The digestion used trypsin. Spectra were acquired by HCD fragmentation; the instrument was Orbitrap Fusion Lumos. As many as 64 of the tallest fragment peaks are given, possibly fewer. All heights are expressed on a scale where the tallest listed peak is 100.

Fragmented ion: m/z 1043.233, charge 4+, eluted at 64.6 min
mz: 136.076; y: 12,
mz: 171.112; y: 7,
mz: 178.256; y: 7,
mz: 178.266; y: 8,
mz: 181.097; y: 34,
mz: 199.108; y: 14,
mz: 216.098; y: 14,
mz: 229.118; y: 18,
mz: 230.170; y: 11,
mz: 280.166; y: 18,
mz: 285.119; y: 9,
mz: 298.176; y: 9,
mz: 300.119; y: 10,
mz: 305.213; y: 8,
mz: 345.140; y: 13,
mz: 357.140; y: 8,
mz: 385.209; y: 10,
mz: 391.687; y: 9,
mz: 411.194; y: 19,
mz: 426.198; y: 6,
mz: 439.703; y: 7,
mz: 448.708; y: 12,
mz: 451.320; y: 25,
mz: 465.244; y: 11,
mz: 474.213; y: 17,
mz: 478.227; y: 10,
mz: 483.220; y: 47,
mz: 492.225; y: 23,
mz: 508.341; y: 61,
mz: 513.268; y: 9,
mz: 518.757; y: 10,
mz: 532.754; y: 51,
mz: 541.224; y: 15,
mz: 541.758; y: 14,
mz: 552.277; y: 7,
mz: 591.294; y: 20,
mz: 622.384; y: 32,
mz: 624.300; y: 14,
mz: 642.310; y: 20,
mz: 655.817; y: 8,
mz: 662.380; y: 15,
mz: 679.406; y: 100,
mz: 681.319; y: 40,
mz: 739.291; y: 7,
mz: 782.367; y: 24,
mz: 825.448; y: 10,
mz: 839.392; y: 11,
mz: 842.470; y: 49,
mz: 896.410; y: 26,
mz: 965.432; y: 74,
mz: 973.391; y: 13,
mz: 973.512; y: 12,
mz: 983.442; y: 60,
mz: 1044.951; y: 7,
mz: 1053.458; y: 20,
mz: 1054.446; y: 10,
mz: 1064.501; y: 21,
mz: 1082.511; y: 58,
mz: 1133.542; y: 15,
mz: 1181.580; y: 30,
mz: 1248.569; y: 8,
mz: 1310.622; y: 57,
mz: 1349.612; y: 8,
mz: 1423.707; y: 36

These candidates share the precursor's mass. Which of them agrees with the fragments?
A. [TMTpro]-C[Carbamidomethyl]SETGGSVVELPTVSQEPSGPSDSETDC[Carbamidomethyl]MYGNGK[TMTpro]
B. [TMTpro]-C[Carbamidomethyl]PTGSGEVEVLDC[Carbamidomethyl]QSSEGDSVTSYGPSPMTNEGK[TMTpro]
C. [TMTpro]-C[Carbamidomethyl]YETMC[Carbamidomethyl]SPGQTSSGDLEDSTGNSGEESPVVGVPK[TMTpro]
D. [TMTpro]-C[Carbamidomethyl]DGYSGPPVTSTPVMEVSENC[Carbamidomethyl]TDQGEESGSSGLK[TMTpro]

Select A ([TMTpro]-C[Carbamidomethyl]SETGGSVVELPTVSQEPSGPSDSETDC[Carbamidomethyl]MYGNGK[TMTpro]).

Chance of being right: 99%
Peaks accounted for: 451.32: y1, 508.34: y2, 622.38: y3, 679.41: y4, 842.47: y5, 973.51: y6, 1133.54: y7, 1248.57: y8, 1349.61: y9, 1053.46: y17²⁺, 465.24: b1, 552.28: b2, 681.32: b3, 782.37: b4, 839.39: b5, 896.41: b6, 983.44: b7, 1082.51: b8, 1181.58: b9, 1310.62: b10, 1423.71: b11, 662.38: y4-NH3, 825.45: y5-NH3, 1044.95: y17-NH3²⁺, 965.43: b7-H2O, 1064.50: b8-H2O, 171.11: int. PT-CO, 181.10: int. PT-H2O, 199.11: int. PT, 216.10: int. SQ, 229.12: int. VE, 280.17: int. PTV-H2O, 298.18: int. PTV, 300.12: int. PSD, 345.14: int. SQE, 357.14: int. GPSD, 385.21: int. PTVS, 426.20: int. PSGPS, 513.27: int. PTVSQ, 541.22: int. PSGPSD, 642.31: int. PTVSQE, 136.08: immonium Y, 305.21: cleaved tag